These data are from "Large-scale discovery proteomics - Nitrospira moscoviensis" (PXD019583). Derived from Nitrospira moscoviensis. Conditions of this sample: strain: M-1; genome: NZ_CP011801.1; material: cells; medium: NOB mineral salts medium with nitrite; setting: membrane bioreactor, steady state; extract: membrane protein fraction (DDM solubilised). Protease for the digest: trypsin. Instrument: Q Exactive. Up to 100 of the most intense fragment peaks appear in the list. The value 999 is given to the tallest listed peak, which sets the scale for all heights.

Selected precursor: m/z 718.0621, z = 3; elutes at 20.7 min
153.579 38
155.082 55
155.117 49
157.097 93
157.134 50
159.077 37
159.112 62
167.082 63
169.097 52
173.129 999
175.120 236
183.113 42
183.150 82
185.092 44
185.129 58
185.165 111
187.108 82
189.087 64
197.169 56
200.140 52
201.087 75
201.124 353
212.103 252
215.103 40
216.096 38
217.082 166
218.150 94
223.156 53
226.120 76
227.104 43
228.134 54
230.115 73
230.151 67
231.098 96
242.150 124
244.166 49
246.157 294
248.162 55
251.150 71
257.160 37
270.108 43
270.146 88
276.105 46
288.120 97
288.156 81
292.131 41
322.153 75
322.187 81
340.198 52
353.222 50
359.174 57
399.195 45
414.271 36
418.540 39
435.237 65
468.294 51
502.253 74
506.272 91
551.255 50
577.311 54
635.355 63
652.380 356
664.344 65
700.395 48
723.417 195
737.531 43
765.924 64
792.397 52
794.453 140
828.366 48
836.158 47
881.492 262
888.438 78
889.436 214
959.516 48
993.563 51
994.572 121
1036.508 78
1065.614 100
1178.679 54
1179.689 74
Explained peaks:
173.13: a2
652.38: y6
201.12: b2
881.49: y9
212.10: internal SAA-H2O
723.42: y7
794.45: y8
994.57: y10
1065.61: y11
288.12: internal SEA
218.15: y2
506.27: internal PSHIA
270.15: b3-H2O
322.19: internal HIA
288.16: b3
322.15: internal PSH
230.12: internal SAA
435.24: internal PSHI
635.36: y6-NH3
200.14: y2-H2O
468.29: y4
270.11: internal SEA-H2O
183.11: b2-H2O
414.27: internal TKLA
Call: SLSEAEQTKLALSAAPSHIAK (0.99)
Modified residues: none
Calculated mass: 2151.1535 Da
Precursor error: +5.1 ppm
Matched intensity: 48%
Backbone bonds with an ion: 10 of 20
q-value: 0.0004
Precursor neutral mass: 2151.164 Da
Residues the ladder does not order: S1-L2, E4-L10, P16-S17, H18-I19, A20-K21